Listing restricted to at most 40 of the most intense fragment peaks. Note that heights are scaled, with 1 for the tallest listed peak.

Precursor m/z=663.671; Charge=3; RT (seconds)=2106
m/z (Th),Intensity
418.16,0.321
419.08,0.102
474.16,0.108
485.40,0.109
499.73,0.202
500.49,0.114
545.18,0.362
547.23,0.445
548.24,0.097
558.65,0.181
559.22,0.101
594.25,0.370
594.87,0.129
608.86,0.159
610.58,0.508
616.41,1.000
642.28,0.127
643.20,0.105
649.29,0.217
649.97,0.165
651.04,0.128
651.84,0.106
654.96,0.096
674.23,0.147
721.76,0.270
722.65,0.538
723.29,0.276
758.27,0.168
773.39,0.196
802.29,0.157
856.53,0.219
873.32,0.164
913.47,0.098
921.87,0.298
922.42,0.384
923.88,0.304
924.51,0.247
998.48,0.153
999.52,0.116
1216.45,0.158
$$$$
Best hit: AAPSFAEQAGGNDLLETGIK [0.90]
Elemental formula: C86H137N23O31
Matched intensity: 57%
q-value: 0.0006
Neutral mass: 1987.991 Da
Fragment assignments: 418.16: y4, 419.08: y4 isotope, 474.16: b5, 545.18: b6, 547.23: y5, 548.24: y5 isotope, 558.65: y11^2, 594.25: y12^2, 608.86: b13^2, 642.28: y6-H2O, 649.29: y13-H2O^2, 674.23: b7, 721.76: b15^2, 722.65: y14^2, 758.27: y15^2, 773.39: y7, 802.29: b8, 856.53: b18-H2O^2, 873.32: b9, 922.42: b19^2, 923.88: y18^2, 1216.45: b13

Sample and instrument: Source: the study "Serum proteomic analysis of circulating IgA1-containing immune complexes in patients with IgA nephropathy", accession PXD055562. Conditions of this sample: organism: Homo sapiens; material: blood serum; extract: polymeric IgA1 fraction. Proteolysis: trypsin. The measurements were made on LTQ Orbitrap Velos. MS2 resolution: low (0.5 m/z tolerance).